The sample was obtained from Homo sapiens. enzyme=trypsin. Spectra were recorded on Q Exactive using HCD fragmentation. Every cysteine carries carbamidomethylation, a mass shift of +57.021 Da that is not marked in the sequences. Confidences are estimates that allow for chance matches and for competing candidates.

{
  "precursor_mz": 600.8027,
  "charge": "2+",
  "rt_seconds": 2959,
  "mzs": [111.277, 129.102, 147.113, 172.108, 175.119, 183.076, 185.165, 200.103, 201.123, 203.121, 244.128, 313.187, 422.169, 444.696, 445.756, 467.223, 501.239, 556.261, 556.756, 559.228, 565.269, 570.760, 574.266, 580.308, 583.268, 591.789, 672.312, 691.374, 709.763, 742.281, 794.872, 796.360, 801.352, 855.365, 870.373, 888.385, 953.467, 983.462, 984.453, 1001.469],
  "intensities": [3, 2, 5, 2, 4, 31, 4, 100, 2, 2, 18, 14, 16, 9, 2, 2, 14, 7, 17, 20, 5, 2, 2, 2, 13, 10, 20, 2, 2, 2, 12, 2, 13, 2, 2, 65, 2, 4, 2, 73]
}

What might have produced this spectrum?
  AKLSELHCDK | 0.99

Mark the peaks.
y1 +K (147.113) | y3 +CD (422.169) | y4 +H (559.228) | y5 +L (672.312) | y6 +E (801.352) | y7 +S (888.385) | y7++ (444.696) | y8 +L (1001.469) | y8++ (501.239) | y1-H2O (129.102) | y2-H2O (244.128) | y7-H2O (870.373) | y8-H2O (983.462) | int LS (201.123) | int SELH (467.223)

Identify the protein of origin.
Hemoglobin subunit epsilon (HBE1, P02100), residues 87 to 96.

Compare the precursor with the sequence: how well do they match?
The expected m/z is 600.8057, making the error -5.0 ppm.